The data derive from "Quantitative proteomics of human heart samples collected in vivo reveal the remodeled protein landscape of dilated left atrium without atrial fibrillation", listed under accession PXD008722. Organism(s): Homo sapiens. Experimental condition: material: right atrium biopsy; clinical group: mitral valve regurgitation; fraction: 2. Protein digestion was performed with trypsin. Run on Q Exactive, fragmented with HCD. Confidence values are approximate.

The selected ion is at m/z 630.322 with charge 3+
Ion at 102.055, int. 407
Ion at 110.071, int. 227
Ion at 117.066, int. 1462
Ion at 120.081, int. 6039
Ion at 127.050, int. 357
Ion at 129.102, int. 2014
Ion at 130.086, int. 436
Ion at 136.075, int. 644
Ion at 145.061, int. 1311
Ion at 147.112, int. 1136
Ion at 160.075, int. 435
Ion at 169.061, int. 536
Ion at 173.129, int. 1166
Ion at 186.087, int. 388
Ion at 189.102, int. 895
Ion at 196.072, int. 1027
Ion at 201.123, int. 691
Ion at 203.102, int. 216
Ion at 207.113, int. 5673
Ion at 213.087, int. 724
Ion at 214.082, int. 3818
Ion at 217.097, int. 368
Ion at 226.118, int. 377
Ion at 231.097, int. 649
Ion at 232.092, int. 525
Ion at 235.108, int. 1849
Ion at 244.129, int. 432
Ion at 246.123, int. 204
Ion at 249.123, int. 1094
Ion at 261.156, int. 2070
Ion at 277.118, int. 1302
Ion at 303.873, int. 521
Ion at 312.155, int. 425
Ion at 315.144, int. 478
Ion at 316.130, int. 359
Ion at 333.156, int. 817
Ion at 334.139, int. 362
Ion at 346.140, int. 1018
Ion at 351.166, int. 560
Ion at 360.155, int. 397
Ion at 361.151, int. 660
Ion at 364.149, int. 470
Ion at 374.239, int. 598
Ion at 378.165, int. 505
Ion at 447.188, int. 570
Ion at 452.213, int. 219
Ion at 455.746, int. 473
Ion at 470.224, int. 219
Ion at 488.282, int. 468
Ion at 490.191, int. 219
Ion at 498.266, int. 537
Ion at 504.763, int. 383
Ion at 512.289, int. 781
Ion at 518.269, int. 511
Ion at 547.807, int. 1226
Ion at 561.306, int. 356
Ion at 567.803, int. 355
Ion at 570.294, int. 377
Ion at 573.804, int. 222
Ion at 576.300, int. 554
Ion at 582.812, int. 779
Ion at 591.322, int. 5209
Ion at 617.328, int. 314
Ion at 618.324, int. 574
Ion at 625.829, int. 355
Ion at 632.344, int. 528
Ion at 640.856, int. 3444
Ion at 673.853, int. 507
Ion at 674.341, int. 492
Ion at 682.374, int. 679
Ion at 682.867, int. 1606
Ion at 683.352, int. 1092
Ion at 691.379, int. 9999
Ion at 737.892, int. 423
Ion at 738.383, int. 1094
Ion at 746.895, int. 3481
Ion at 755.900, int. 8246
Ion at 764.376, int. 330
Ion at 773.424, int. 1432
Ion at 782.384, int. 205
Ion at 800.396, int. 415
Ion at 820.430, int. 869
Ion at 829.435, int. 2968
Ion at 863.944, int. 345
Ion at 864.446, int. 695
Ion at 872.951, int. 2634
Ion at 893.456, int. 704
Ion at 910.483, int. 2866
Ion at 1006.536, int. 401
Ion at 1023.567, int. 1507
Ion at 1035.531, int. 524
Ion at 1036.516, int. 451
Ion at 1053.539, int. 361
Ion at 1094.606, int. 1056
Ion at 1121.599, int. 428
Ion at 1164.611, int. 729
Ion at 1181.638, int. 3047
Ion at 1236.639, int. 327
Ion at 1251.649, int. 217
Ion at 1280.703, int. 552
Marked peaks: y1 +K = 147.112, y2 +N = 261.156, y3 +L = 374.239, y4 +N = 488.282, y5 +E = 617.328, y6 +R = 773.424, y7 +H = 910.483, y7^2+ = 455.746, y8 +L = 1023.567, y8^2+ = 512.289, y9 +A = 1094.606, y9^2+ = 547.807, y10 +S = 1181.638, y10^2+ = 591.322, y11 +V = 1280.703, y11^2+ = 640.856, y12^2+ +T = 691.379, y13^2+ +Q[+0.9840] = 755.900, y14^2+ +F = 829.435, y15^2+ +S = 872.951, b2 +GS = 145.061, b3 +S = 232.092, y1-18 = 129.102, y1-17 = 130.086, y2-17 = 244.129, y7-17 = 893.456, y8-17 = 1006.536, y10-17 = 1164.611, y10-17^2+ = 582.812, y11-17^2+ = 632.344, y12-18^2+ = 682.374, y12-17^2+ = 682.867, y13-18^2+ = 746.895, y14-18^2+ = 820.430, y15-18^2+ = 863.944, y15-17^2+ = 864.446, b2-18 = 127.050, b3-18 = 214.082, b4-18 = 361.151, b5-18 = 490.191, a2 = 117.066, internal TV-28 = 173.129, internal TV = 201.123, internal Q[+0.9840]T-28 = 203.102, internal SF-28 = 207.113, internal Q[+0.9840]T-18 = 213.087, internal SF-18 = 217.097, internal Q[+0.9840]T = 231.097, internal SF = 235.108, internal FQ[+0.9840]-28 = 249.123, internal FQ[+0.9840] = 277.118, internal SFQ[+0.9840]-18 = 346.140, internal FQ[+0.9840]T-18 = 360.155, internal SFQ[+0.9840] = 364.149, internal FQ[+0.9840]T = 378.165, imm(E) = 102.055, imm(H) = 110.071, imm(F) = 120.081
Best hit: GSSFQ[+0.9840]TVSALHRENLNK (prob. 0.99)
Modified residues: deamidation on Q5
Chemical formula: C80H129N25O28
Monoisotopic mass: 1887.9439 Da
Matched intensity: 83%
Bonds covered: 15 of 16
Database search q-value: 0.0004
Order not fixed by the main ion series: G1-S2